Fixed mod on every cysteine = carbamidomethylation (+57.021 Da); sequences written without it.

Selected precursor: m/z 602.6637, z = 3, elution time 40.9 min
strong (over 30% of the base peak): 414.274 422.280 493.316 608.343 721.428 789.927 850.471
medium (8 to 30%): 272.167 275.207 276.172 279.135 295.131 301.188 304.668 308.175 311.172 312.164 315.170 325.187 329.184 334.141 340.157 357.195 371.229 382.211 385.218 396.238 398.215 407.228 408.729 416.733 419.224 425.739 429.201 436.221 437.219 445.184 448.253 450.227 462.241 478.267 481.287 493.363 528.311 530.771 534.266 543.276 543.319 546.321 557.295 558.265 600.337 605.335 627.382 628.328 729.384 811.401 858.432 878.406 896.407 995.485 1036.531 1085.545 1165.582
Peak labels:
m/z 275.21: y2
m/z 422.28: y3
m/z 493.32: y4
m/z 608.34: y5
m/z 721.43: y6
m/z 850.47: y7
m/z 425.74: y7 2+
m/z 1036.53: y9
m/z 1165.58: y10
m/z 789.93: y14 2+
m/z 329.18: b3
m/z 528.31: b5
m/z 1085.55: b10
m/z 543.28: b10 2+
m/z 416.73: y7-H2O 2+
m/z 311.17: b3-H2O
m/z 382.21: b4-H2O
m/z 534.27: b10-H2O 2+
m/z 301.19: a3
m/z 276.17: internal FK
m/z 334.14: internal DAF
m/z 371.23: internal KLE
m/z 414.27: internal LTAK
m/z 429.20: internal LEGE
Peptide: NLTAKLEGEELDAFKK - 0.99
PTMs: none; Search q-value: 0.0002; Organism: Hordeum vulgare; Observed mass: 1804.969 Da; Residues whose order the peaks leave open: N1-L2, A4-K5, G8-E9

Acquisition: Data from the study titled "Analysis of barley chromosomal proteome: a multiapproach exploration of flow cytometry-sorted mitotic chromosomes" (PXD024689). This sample is of Hordeum vulgare origin. The study characterises the proteome of barley mitotic metaphase chromosomes purified by flow cytometric sorting, testing several nuclease-assisted protein extraction and peptide fractionation protocols. Enrichment of chromosomal proteins was assessed against the original root-tip homogenate and the chromosome-depleted fraction. Sample details: strain: Morex. The proteins underwent trypsin digestion. What were the spectra measured on? maXis.